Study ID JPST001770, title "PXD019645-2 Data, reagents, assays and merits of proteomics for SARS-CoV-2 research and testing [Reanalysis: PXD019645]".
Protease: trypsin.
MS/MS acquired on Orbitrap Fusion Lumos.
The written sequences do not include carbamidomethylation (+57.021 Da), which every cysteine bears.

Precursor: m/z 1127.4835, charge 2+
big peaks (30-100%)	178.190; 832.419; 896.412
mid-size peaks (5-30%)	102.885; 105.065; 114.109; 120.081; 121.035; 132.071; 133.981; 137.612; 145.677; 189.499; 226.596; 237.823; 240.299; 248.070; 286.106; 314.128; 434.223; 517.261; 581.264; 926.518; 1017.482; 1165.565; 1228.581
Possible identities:
* SCSTFEQWFNAPFAM[Oxidation]TGEK	high, 90%
Mods: oxidation on M15 | Formula: C100H140N24O32S2 | Monoisotopic mass: 2252.9507 Da | Precursor error: +0.8 ppm | Intensity explained: 49% | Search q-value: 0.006 | Observed mass: 2252.952 Da | Order taken from the database: S1-C2, S3-W8, F9-A11, P12-A14, T16-K19
Labelled peaks: [(120.081, "immonium F"), (248.070, "b2"), (434.223, "y4"), (517.261, "y5-64"), (581.264, "y5"), (832.419, "y8-64"), (896.412, "y8"), (1228.581, "y11")]